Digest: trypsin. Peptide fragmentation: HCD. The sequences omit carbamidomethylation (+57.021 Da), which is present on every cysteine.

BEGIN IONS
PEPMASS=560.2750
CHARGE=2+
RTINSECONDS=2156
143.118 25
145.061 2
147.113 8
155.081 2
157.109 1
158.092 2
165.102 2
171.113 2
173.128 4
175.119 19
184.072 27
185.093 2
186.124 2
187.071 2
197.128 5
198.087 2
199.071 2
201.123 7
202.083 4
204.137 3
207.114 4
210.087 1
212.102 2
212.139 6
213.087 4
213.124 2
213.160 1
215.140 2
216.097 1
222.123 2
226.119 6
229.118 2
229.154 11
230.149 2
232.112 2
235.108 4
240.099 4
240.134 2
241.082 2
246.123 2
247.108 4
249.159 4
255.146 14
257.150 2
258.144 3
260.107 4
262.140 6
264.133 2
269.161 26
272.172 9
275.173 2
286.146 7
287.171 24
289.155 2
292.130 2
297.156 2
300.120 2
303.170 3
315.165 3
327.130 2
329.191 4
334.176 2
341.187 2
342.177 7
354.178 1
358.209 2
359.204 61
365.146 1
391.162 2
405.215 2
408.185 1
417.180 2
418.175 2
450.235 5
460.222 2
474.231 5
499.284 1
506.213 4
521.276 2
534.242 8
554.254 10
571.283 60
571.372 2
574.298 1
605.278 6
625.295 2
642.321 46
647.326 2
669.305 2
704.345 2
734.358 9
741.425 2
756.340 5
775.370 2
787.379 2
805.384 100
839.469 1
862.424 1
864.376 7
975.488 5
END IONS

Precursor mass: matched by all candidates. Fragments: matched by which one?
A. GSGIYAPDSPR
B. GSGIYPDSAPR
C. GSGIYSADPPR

A = GSGIYAPDSPR. In terms of matched b and y ions, the counts are 12 for A, 8 for B and 8 for C.

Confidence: high
Ions assigned: 143.118 (internal-GI-CO); 145.061 (b2); 157.109 (y1-H2O); 158.092 (y1-NH3); 171.113 (internal-GI); 175.119 (y1); 184.072 (b3-H2O); 185.093 (internal-SP); 202.083 (b3); 207.114 (internal-YA-CO); 213.087 (internal-PD); 235.108 (internal-YA); 240.134 (internal-SGI-H2O); 255.146 (y2-NH3); 258.144 (internal-SGI); 272.172 (y2); 286.146 (y5++); 287.171 (a4); 297.156 (b4-H2O); 300.120 (internal-PDS); 315.165 (b4); 334.176 (internal-GIY); 342.177 (y3-NH3); 359.204 (y3); 405.215 (internal-GIYA); 460.222 (b5-H2O); 474.231 (y4); 554.254 (y5-NH3); 571.283 (y5); 625.295 (y6-NH3); 642.321 (y6); 787.379 (y7-H2O); 805.384 (y7); 975.488 (y9)